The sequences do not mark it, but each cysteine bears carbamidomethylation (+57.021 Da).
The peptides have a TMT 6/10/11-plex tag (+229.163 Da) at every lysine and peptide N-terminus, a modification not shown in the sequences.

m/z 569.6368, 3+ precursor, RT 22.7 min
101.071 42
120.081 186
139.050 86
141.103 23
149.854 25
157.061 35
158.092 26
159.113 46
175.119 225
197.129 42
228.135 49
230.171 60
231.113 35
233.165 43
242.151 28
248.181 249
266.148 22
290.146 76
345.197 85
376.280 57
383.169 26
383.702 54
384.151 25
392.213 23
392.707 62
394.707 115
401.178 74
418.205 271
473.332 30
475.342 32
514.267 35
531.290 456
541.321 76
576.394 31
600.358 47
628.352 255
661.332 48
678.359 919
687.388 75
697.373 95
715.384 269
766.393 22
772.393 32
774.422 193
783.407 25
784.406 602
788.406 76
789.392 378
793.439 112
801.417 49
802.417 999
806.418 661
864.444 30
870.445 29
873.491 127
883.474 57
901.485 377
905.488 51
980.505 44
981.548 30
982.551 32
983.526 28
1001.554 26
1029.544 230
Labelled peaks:
m/z 101.071: Imm-Q
m/z 120.081: Imm-F
m/z 158.092: y1-NH3
m/z 175.119: y1
m/z 228.135: VQ internal
m/z 230.171: cleaved tag
m/z 242.151: LQ internal
m/z 266.148: y4(2+)
m/z 290.146: y2
m/z 394.707: y6-H2O(2+)
m/z 401.178: y3-NH3
m/z 418.205: y3
m/z 514.267: y4-NH3
m/z 531.290: y4
m/z 541.321: b3
m/z 600.358: a4
m/z 628.352: b4
m/z 661.332: y5-NH3
m/z 678.359: y5
m/z 687.388: a5
m/z 697.373: b5-H2O
m/z 715.384: b5
m/z 774.422: a6
m/z 784.406: b6-H2O
m/z 788.406: y6-H2O
m/z 789.392: y6-NH3
m/z 802.417: b6
m/z 806.418: y6
m/z 873.491: a7
m/z 883.474: b7-H2O
m/z 901.485: b7
m/z 905.488: y7
m/z 1001.554: a8
m/z 1029.544: b8
Likeliest peptide: Q[Ammonia-loss]ISSSSVQFLQDR 70%

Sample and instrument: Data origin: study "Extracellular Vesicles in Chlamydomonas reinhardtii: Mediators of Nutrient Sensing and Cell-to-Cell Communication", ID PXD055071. Organism: Chlamydomonas reinhardtii. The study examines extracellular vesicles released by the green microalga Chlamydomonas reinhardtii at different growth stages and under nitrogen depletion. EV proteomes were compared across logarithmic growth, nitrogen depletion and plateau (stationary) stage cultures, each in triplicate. Sample details: material: extracellular vesicles from culture medium. Proteolytic enzyme: trypsin. How were the spectra acquired? On Orbitrap Fusion, using HCD.